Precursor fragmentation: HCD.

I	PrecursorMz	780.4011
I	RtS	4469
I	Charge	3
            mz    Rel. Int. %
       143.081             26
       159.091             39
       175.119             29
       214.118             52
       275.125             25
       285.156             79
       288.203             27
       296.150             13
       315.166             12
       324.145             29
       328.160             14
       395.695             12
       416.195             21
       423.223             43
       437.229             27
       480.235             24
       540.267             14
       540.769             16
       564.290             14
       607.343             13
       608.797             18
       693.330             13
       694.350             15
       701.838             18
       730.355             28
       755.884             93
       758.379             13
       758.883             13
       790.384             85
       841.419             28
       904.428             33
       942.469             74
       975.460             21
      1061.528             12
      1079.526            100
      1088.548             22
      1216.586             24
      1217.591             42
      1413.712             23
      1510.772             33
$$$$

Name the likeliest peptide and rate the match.
[Carbamyl]-VAAMSNLVPPVELANPENQFR, probability 0.99

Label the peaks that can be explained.
143.081 = b1, 175.119 = y1, 214.118 = b2, 285.156 = b3, 315.166 = internal-SNL, 395.695 = y6^2+, 416.195 = b4, 423.223 = internal-PPVE, 564.290 = y4, 607.343 = internal-PPVELA, 693.330 = y5, 730.355 = b7, 755.884 = y13^2+, 790.384 = y6, 904.428 = y7, 975.460 = y8, 1088.548 = y9, 1217.591 = y10, 1413.712 = y12, 1510.772 = y13

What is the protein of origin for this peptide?
Guanine nucleotide-binding protein G(s) subunit alpha isoforms short (GNAS, P63092), residues 107 to 127.

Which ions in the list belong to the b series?
b1, b2, b3, b4 and b7.

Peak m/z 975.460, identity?
The peak at m/z 975.460 comes from y8, that is, the last 8 residues (ANPENQFR), charge 1+.

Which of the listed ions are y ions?
y1, y4, y5, y6, y7, y8, y9, y10, y12 and y13.